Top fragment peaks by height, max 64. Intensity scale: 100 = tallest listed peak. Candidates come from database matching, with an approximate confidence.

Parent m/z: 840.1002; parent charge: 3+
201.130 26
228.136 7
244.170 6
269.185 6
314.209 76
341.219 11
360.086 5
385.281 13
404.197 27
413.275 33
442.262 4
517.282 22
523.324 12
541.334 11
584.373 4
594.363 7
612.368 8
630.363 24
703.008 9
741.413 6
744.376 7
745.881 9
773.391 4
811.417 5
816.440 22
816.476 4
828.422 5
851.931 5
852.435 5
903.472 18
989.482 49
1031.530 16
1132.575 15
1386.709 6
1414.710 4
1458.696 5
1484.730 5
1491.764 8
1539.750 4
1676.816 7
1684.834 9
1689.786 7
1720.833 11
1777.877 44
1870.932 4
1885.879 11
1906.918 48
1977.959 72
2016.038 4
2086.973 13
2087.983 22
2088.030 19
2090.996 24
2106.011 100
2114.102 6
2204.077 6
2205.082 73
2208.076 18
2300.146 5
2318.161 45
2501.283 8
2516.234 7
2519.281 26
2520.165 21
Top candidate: no reliable match
Measured neutral mass: 2517.279 Da

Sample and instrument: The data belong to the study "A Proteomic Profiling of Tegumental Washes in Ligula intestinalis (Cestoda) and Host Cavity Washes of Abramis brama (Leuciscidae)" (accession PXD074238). Sample details: extract: PBS wash with protease inhibitors. The protease used was trypsin. Tandem mass spectra were obtained on timsTOF Pro.